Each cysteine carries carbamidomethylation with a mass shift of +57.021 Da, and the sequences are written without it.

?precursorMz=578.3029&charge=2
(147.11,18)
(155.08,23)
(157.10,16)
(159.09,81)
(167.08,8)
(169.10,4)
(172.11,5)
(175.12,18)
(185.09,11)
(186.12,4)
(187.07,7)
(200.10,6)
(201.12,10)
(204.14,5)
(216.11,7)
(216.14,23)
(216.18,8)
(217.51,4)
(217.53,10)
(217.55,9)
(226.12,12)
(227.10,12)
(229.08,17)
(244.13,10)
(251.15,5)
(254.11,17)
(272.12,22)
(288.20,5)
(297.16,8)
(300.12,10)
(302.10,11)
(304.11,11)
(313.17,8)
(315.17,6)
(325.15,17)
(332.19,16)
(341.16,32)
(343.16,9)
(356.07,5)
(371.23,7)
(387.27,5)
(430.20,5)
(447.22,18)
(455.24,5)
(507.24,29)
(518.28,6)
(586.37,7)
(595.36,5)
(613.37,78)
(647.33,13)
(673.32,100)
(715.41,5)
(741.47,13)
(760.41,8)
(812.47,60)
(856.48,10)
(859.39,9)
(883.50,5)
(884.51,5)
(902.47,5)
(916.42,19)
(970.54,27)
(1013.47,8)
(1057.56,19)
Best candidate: [Acetyl]-ADADKPEVLR
How sure: very strong, 99%
Theoretical neutral mass: 1154.5932 Da | Matched intensity: 19% | Bond coverage: 7 of 9 | From protein: Myelin expression factor 2 (MYEF2, A0A3Q1LY89) | Protein's organism: Bos taurus
Peaks accounted for: [(175.12, "y1"), (229.08, "b2"), (272.12, "b5++"), (288.20, "y2"), (300.12, "b3"), (371.23, "y6++"), (387.27, "y3"), (595.36, "y5-H2O"), (613.37, "y5"), (741.47, "y6"), (856.48, "y7")]
Probably co-isolated: AAPGWPEDGAGK, charge 2, m/z 578.28; its peaks: y1 147.11, y2 204.14, b4 297.16, y4 332.19, y5 447.22, y7 673.32, y8 859.39, y9 916.42, y10 1013.47

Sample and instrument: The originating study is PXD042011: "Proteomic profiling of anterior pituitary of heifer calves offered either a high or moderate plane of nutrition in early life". Sample from Bos taurus. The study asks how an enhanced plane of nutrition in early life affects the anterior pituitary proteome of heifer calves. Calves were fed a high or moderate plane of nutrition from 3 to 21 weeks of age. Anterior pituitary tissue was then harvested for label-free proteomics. Recorded for this sample: material: anterior pituitary; time: 21 weeks of age. For digestion, trypsin was used. Fragment spectra were generated by HCD and measured on Q Exactive HF.